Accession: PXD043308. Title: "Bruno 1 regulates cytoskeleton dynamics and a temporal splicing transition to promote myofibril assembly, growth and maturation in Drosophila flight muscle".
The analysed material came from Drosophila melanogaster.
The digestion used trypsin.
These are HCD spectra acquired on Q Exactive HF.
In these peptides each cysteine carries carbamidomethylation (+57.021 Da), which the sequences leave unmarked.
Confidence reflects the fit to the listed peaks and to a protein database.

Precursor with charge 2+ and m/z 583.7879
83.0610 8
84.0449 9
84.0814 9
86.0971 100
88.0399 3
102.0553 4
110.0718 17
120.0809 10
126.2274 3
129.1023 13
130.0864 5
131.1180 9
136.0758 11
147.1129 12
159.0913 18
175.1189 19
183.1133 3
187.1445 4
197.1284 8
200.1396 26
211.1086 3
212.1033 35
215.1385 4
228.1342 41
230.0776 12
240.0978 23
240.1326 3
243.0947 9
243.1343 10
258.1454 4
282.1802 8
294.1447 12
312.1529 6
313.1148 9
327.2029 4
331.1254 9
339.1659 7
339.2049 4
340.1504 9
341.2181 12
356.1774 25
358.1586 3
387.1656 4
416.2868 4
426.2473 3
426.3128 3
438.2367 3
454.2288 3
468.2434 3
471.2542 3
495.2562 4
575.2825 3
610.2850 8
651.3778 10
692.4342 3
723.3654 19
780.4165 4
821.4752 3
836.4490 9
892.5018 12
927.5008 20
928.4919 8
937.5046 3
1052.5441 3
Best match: DNTILDSFNK (near certain)
Modified residues: none
Chemical formula: C50H79N13O19
Theoretical neutral mass: 1165.5615 Da
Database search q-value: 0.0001
From protein: Synapse-associated protein of 47 kDa (Sap47, Q960T2)
Organism: Drosophila melanogaster
Precursor neutral mass: 1165.561 Da
Residues the ladder does not order: D1-N2, S7-N9
Assignments: [(147.1129, "y1"), (495.2562, "y4"), (610.2850, "y5"), (723.3654, "y6"), (836.4490, "y7"), (937.5046, "y8"), (230.0776, "b2"), (331.1254, "b3"), (129.1023, "y1-18"), (130.0864, "y1-17"), (313.1148, "b3-18"), (88.0399, "a1"), (84.0814, "imm K-17"), (86.0971, "imm L/I"), (120.0809, "imm F")]
Probable co-eluting peptide: ICAEYIVGLK, 2+, precursor 583.32. Ions: y4 416.2868, y6 692.4342, y7 821.4752, y9 1052.5441